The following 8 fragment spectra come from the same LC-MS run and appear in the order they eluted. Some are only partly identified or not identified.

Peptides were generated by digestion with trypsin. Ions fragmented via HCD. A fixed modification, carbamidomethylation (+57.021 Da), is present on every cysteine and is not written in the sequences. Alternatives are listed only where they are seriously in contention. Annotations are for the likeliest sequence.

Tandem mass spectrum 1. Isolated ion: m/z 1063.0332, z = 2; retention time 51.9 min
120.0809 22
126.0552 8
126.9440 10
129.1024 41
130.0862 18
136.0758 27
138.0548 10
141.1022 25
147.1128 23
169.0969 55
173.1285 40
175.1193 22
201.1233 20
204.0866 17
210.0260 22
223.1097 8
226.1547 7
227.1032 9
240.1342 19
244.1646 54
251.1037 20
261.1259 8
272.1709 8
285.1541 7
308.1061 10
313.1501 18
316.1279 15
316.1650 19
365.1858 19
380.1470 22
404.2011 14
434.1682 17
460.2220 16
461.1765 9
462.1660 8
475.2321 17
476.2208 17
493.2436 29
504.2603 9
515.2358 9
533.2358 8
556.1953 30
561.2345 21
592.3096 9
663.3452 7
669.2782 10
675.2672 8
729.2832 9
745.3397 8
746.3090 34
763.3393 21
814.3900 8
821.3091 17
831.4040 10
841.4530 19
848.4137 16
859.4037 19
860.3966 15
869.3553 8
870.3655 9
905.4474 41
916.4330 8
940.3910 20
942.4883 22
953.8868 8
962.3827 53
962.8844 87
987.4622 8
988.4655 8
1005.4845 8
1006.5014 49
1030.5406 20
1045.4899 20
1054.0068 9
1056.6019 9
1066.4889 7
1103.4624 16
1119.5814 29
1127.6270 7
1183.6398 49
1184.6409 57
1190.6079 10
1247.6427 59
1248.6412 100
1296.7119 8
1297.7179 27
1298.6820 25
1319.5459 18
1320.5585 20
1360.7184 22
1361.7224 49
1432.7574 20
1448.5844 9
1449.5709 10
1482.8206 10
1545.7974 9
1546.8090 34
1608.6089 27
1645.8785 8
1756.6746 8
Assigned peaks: {"y1": 147.1128, "y3": 365.1858, "y4": 493.2436, "y5": 592.3096, "y6": 663.3452, "y8": 848.4137, "y9": 905.4474, "y10": 1006.5014, "y11": 1119.5814, "y12": 1190.6079, "y13": 1247.6427, "y14": 1360.7184, "y16": 1545.7974, "b4": 316.1279, "b8": 763.3393, "y1-H2O": 129.1024, "y1-NH3": 130.0862, "y2-NH3": 201.1233, "y4-H2O": 475.2321, "y4-NH3": 476.2208, "y8-NH3": 831.4040, "y9-CH4SO": 841.4530, "y13-CH4SO": 1183.6398, "b5-H2O": 461.1765, "b5-NH3": 462.1660, "b6-NH3": 561.2345, "b7-NH3": 675.2672, "b8-H2O": 745.3397, "b8-NH3": 746.3090, "b9-NH3": 859.4037, "b10-NH3": 916.4330, "b11-NH3": 987.4622, "int(VNA)": 285.1541, "imm(Y)": 136.0758, "b11-NH3 M+1": 988.4655, "y13-CH4SO M+1": 1184.6409, "y13 M+1": 1248.6412, "y14 M+1": 1361.7224, "y16 M+1": 1546.8090}
ID: GGNSYVNALGALTGGQAVQM[Oxidation]AK at M+2 (0.98)

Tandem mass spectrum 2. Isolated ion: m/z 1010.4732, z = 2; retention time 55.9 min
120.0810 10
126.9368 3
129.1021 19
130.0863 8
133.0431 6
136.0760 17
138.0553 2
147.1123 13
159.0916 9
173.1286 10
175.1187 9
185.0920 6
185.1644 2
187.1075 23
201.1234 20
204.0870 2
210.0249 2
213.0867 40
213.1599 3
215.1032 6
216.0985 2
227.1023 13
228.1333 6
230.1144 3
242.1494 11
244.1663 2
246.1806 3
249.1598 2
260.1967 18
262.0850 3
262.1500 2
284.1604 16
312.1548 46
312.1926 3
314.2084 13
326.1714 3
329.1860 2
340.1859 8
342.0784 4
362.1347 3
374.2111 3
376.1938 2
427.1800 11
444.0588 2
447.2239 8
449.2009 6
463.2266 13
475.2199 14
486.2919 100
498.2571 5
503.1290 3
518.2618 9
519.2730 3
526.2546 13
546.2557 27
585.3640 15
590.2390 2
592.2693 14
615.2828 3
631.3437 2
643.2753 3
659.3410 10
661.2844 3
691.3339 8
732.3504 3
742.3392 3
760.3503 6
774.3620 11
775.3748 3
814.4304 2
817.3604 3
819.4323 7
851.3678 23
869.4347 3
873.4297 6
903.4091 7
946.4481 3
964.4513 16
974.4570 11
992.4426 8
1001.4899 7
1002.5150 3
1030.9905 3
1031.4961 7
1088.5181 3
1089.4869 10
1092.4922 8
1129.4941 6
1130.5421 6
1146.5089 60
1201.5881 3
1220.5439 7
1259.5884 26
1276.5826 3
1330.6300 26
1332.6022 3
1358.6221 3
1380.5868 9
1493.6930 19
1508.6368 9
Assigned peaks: {"y1": 147.1123, "y2": 260.1967, "y4": 486.2919, "y5": 585.3640, "y7": 814.4304, "y8": 974.4570, "y9": 1089.4869, "y10": 1146.5089, "y11": 1259.5884, "y12": 1330.6300, "y13": 1493.6930, "b2": 215.1032, "b3": 312.1548, "b4": 427.1800, "b5": 526.2546, "b7": 760.3503, "b8": 873.4297, "y1-H2O": 129.1021, "y1-NH3": 130.0863, "b7-H2O": 742.3392, "a2": 187.1075, "a3": 284.1604, "a5": 498.2571, "a7": 732.3504, "int(PD-CO)": 185.0920, "int(PD)": 213.0867, "int(PE)": 227.1023, "int(AIG)": 242.1494, "int(VPE)": 326.1714, "int(PEI)": 340.1859, "int(DVYA)": 449.2009, "int(PDVY)": 475.2199, "int(PDVYA)": 546.2557, "int(PDVYAI)": 659.3410, "imm(C(cam))": 133.0431, "imm(Y)": 136.0760}
ID: DVPDVYAIGDCNDVPEIK at M+1 (0.99)

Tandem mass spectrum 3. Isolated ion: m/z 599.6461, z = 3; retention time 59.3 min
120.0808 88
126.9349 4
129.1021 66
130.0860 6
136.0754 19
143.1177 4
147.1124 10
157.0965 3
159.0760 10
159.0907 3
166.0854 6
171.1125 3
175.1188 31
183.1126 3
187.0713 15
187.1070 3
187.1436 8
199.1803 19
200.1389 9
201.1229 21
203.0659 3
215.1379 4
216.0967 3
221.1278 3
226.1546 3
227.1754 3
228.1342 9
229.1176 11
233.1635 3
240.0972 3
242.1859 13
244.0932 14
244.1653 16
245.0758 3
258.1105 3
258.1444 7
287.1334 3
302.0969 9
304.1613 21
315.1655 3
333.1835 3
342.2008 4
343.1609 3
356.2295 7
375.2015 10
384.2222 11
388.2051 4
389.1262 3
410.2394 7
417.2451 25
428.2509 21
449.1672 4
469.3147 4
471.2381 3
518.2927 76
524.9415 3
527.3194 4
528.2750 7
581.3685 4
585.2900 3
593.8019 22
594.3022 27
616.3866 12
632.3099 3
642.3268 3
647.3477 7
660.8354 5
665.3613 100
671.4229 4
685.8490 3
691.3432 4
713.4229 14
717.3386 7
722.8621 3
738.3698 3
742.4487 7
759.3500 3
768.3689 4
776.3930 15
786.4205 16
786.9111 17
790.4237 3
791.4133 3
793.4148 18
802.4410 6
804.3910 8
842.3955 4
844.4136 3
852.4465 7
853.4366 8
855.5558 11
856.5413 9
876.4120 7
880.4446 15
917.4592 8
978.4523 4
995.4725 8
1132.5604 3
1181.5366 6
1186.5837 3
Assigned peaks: {"y1": 175.1188, "y2": 304.1613, "y3": 417.2451, "y4": 518.2927, "y5": 665.3613, "y5++": 333.1835, "y6": 793.4148, "y7": 880.4446, "y8": 995.4725, "y10": 1181.5366, "b2": 242.1859, "b3": 356.2295, "b4": 469.3147, "b5": 616.3866, "b7": 802.4410, "b8": 917.4592, "b10": 1132.5604, "y2-NH3": 287.1334, "y5-H2O": 647.3477, "y6-NH3": 776.3930, "y6-H2O++": 388.2051, "y8-NH3": 978.4523, "b4-H2O++": 226.1546, "b13-H2O++": 738.3698, "int(GE-CO)": 159.0760, "int(GE)": 187.0713, "int(TI-CO)": 187.1436, "int(NI-CO)": 200.1389, "int(DS)": 203.0659, "int(TI)": 215.1379, "int(SQ)": 216.0967, "int(NI)": 228.1342, "int(ED)": 245.0758, "int(GED)": 302.0969, "int(NIF)": 375.2015, "int(FGED)": 449.1672, "imm(F)": 120.0808}
ID: LKNIFGEDSQFTIER (0.75)

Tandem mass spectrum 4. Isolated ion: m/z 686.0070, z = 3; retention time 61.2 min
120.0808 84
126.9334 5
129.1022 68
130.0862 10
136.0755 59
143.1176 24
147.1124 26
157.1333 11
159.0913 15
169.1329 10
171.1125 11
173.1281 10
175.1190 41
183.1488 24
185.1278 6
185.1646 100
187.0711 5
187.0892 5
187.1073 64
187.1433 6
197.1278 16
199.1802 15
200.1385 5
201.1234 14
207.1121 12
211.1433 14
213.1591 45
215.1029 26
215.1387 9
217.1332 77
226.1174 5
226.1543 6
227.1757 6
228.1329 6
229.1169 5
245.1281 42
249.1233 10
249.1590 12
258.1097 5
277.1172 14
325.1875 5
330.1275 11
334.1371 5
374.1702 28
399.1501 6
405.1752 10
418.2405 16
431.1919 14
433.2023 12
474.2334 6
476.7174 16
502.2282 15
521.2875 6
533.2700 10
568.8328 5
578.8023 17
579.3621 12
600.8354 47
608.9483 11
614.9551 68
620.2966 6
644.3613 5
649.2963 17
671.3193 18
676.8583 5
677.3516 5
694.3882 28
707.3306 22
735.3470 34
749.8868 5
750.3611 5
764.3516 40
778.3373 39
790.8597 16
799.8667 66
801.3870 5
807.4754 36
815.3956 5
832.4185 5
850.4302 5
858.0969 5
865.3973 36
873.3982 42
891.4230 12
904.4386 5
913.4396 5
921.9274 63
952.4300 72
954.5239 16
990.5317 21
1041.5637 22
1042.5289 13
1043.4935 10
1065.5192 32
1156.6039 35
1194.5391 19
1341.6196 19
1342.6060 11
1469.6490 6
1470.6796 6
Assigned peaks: {"y1": 175.1190, "y3": 418.2405, "y4": 533.2700, "y5": 620.2966, "y6": 707.3306, "y7": 764.3516, "y8": 865.3973, "y8++": 433.2023, "y9": 952.4300, "y9++": 476.7174, "y10": 1065.5192, "y11": 1194.5391, "y12": 1341.6196, "y12++": 671.3193, "y14++": 735.3470, "y15++": 799.8667, "y16++": 873.3982, "y17++": 921.9274, "y17+++": 614.9551, "b2": 213.1591, "y7-NH3++": 374.1702, "y15-H2O++": 790.8597, "a2": 185.1646, "int(VP-CO)": 169.1329, "int(IS-CO)": 173.1281, "int(EG)": 187.0711, "int(VP)": 197.1278, "int(IS)": 201.1234, "int(PF-CO)": 217.1332, "int(PF)": 245.1281, "int(FE-CO)": 249.1233, "int(EGA)": 258.1097, "int(FE)": 277.1172, "int(FEG)": 334.1371, "int(FEGA)": 405.1752, "int(PFEG)": 431.1919, "int(PFEGA)": 502.2282, "int(PFEGAF)": 649.2963, "imm(F)": 120.0808}
ID: IVPFEGAFEISTGSSDKDR at M+1 (0.99)

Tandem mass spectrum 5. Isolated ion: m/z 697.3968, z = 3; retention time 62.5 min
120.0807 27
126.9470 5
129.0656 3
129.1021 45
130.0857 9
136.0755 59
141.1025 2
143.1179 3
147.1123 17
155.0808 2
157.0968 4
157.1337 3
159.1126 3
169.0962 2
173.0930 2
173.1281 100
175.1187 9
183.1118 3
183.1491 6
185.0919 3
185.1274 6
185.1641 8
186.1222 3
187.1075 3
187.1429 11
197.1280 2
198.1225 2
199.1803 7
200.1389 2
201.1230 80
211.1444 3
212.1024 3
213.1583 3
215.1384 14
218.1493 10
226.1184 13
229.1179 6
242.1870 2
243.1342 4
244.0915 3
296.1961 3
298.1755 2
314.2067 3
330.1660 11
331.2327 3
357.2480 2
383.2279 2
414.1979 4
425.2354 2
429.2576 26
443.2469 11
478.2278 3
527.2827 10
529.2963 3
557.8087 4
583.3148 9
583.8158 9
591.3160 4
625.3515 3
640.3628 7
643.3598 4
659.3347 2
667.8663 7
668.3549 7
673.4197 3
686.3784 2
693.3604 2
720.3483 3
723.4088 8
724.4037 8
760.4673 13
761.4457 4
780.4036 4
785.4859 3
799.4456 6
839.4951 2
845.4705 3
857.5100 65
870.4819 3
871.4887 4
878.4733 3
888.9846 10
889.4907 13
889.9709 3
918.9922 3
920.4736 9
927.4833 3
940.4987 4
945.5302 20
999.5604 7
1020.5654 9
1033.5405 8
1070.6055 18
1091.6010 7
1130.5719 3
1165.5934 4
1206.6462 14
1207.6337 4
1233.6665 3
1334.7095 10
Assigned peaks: none made
ID: not identified

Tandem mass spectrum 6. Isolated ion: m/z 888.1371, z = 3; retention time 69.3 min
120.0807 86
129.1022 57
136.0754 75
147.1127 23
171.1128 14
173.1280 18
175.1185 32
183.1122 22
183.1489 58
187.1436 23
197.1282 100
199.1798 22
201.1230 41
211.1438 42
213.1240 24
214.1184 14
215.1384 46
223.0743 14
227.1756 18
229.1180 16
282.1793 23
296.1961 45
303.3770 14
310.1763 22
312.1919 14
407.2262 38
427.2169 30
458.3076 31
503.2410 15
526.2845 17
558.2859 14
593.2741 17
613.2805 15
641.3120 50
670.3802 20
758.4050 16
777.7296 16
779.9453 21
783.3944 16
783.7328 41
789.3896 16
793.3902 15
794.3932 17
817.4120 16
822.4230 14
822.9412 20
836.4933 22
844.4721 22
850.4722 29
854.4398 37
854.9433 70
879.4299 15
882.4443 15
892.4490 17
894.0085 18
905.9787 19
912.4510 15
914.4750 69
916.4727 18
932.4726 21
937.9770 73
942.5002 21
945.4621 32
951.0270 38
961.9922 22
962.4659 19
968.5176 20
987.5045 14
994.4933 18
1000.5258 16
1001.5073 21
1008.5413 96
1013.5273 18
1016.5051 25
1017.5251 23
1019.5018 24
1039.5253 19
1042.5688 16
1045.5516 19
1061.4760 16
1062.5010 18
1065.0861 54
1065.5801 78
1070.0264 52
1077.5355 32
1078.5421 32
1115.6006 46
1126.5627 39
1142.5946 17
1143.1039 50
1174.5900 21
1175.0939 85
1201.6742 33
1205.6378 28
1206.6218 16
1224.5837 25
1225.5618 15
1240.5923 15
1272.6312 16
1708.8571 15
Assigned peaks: {"y1": 175.1185, "y4": 458.3076, "y6": 670.3802, "y8": 914.4750, "y9": 1077.5355, "y10": 1205.6378, "y14++": 854.4398, "y20++": 1174.5900, "y20+++": 783.3944, "b2": 215.1384, "y8-CH4SO": 850.4722, "y20-CH4SO++": 1142.5946, "b2-H2O": 197.1282, "b3-H2O": 296.1961, "b17-H2O++": 987.5045, "a2": 187.1436, "int(PLT)": 312.1919, "int(PLTD)": 427.2169, "int(PLTDV)": 526.2845, "int(PLTDVD)": 641.3120, "imm(Y)": 136.0754, "y20+++ M+1": 783.7328, "y14++ M+1": 854.9433, "y9 M+1": 1078.5421, "y20-CH4SO++ M+1": 1143.1039, "y20++ M+1": 1175.0939}
ID: ITVPLTDVDPYELKYPM[Oxidation]PDGLLR at M+1 (0.90)

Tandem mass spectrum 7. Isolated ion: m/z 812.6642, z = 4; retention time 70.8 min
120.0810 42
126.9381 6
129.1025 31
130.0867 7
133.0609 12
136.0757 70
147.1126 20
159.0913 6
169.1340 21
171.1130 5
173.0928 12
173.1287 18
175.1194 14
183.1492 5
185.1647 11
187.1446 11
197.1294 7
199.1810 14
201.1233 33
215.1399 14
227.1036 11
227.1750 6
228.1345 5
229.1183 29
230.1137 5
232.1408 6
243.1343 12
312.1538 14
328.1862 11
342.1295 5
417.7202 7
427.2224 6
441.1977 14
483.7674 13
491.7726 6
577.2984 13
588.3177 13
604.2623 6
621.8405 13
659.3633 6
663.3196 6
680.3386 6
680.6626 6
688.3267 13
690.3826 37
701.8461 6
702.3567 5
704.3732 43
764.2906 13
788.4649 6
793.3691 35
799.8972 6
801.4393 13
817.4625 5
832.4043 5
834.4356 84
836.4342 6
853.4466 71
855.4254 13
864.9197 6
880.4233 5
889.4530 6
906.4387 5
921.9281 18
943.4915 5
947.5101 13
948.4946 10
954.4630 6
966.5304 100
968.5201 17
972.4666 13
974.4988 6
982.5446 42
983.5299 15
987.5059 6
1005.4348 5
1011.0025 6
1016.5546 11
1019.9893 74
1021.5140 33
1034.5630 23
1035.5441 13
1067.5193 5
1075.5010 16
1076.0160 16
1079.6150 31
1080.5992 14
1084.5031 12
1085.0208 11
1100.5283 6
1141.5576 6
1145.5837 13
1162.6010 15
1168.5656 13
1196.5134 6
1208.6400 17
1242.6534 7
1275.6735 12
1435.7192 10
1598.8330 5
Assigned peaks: {"y1": 147.1126, "y7": 834.4356, "y7++": 417.7202, "y8": 947.5101, "y9": 1034.5630, "y10": 1162.6010, "y11": 1275.6735, "y12": 1435.7192, "y13++": 799.8972, "y15++": 921.9281, "y17++": 1019.9893, "y17+++": 680.3386, "y18++": 1084.5031, "b5": 577.2984, "b6": 690.3826, "b7": 853.4466, "b7++": 427.2224, "b8": 966.5304, "b8++": 483.7674, "b9": 1079.6150, "b10": 1208.6400, "y1-H2O": 129.1025, "y1-NH3": 130.0867, "y9-H2O": 1016.5546, "y10-NH3": 1145.5837, "y14-H2O++": 855.4254, "y17-H2O++": 1011.0025, "y18-H2O++": 1075.5010, "y18-NH3++": 1076.0160, "b19-H2O++": 1141.5576, "int(PV-CO)": 169.1340, "int(SL-CO)": 173.1287, "int(PV)": 197.1294, "int(LI-CO)": 199.1810, "int(SL)": 201.1233, "int(IE-CO)": 215.1399, "int(EP)": 227.1036, "int(LI)": 227.1750, "int(EV)": 229.1183, "int(IE)": 243.1343, "int(PVD)": 312.1538, "int(EPVD)": 441.1977, "int(PVDEY)": 604.2623, "int(PEFEGK)": 688.3267, "int(PVDEYC)": 764.2906, "imm(F)": 120.0810, "imm(Y)": 136.0757}
ID: KGYEVLYLIEPVDEYCIQSLPEFEGKK at M+1 (0.99)

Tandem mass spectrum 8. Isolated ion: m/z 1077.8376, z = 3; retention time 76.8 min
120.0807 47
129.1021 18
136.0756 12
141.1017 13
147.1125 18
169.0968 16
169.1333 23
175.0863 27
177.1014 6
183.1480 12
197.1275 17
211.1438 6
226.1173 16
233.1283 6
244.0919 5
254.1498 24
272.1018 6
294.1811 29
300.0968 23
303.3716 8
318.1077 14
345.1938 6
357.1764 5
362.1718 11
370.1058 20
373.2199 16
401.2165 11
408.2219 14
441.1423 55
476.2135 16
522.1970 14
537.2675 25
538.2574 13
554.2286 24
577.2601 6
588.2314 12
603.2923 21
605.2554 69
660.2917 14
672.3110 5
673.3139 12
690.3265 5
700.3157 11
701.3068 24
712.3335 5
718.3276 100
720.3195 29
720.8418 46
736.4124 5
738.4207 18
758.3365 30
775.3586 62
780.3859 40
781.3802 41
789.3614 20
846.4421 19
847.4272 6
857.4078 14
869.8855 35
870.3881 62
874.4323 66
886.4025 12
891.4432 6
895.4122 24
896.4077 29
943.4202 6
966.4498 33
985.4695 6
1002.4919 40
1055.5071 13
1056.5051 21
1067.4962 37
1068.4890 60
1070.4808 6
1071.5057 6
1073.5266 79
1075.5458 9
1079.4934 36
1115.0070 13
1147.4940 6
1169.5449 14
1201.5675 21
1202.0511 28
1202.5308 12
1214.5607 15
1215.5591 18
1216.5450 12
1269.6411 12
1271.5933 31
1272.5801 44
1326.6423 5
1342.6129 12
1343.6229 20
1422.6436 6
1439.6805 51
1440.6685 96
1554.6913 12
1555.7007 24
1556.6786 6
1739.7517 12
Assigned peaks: {"y1": 147.1125, "y2": 294.1811, "y4": 538.2574, "y7": 781.3802, "y8": 896.4077, "y10": 1068.4890, "y11": 1215.5591, "y12": 1272.5801, "y13": 1343.6229, "y13++": 672.3110, "y14": 1440.6685, "y14++": 720.8418, "y15": 1555.7007, "y20++": 1071.5057, "y1-H2O": 129.1021, "y14-H2O": 1422.6436, "y14-NH3++": 712.3335, "b11-NH3": 1169.5449, "int(ADG)": 244.0919, "int(PVG)": 254.1498, "int(NEL)": 357.1764, "imm(F)": 120.0807}
ID: AFENELSVQAPVGFWDPAGFTADGSVEDFK at M+1 (0.85)